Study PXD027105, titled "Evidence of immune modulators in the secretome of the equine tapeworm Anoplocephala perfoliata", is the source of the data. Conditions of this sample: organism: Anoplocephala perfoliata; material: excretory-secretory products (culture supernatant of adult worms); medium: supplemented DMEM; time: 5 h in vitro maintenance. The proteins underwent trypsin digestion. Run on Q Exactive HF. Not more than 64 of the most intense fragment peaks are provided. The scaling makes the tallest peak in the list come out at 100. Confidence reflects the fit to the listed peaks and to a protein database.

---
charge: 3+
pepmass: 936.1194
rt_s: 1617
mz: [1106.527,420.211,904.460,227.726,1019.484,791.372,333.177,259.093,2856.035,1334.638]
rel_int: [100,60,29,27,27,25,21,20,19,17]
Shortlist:
* GITTLEELAEQATDDLSDIEELSADK (confidence 0.90)
Theoretical neutral mass: 2805.3291 Da
Precursor mass error: +2.6 ppm
Bonds covered: 7 of 25
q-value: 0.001
Neutral mass: 2805.336 Da
Order taken from the database: G1-D14, D15-L16, E20-L22, A24-K26
Peak identities: 333.177 (y(3)), 420.211 (y(4)), 791.372 (y(7)), 904.460 (y(8)), 1019.484 (y(9)), 1106.527 (y(10)), 1334.638 (y(12)), 259.093 (int. EE)